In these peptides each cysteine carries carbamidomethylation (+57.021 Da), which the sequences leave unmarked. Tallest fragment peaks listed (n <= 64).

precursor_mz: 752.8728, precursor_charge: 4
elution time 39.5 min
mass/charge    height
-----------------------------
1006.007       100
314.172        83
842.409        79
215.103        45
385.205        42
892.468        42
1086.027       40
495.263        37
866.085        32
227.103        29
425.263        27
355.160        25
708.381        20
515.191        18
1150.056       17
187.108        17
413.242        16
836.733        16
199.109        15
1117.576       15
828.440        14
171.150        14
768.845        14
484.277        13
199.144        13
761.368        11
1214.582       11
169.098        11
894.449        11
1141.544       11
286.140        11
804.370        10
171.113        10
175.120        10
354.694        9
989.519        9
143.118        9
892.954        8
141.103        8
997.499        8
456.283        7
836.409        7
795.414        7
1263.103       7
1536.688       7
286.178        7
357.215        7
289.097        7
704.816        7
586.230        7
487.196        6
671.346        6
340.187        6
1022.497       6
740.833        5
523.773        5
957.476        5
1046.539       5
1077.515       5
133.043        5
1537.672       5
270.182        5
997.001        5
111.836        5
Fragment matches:
175.120 y1
425.263 y3
708.381 y6
354.694 y6++
795.414 y7
892.468 y8
989.519 y9
495.263 y9++
1046.539 y10
523.773 y10++
1117.576 y11
828.440 y16++
892.954 y17++
957.476 y18++
1006.007 y19++
1086.027 y20++
1150.056 y21++
1214.582 y22++
1263.103 y23++
842.409 y23+++
866.085 y24+++
215.103 b2
314.172 b3
413.242 b4
484.277 b5
997.001 y19-H2O++
997.499 y19-NH3++
1141.544 y21-NH3++
1077.515 b10-H2O
187.108 a2
286.178 a3
456.283 a5
141.103 int(AP-CO)
143.118 int(VA-CO)
169.098 int(AP)
171.113 int(VA)
171.150 int(VV-CO)
199.109 int(PE-CO)
199.144 int(VV)
227.103 int(PE)
270.182 int(VVA)
289.097 int(QC)
355.160 int(PEQ)
515.191 int(PEQC)
133.043 imm(C(cam))
Rank 1: VDVVAPEQCPEEGRLPDAGPPSPADHLR, very strong
Modifications: only the fixed ones | Elemental formula: C128H202N38O44S | Mass error: +5.4 ppm | Intensity explained: 83% | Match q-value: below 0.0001 | Stretches of unproven order: V1-D2, G13-D17, P23-D25, H26-L27

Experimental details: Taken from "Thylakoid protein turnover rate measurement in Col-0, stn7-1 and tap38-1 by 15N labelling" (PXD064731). Taxonomy: Arabidopsis thaliana. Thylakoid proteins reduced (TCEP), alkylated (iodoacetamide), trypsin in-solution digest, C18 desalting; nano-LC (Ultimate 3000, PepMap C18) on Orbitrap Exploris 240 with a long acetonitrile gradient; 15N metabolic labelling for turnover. Sample conditions: strain: Col-0; genotype: wild type; treatment: 15N metabolic labelling. Proteolytic enzyme: trypsin. Precursors were fragmented using HCD; instrument: Orbitrap Exploris 240.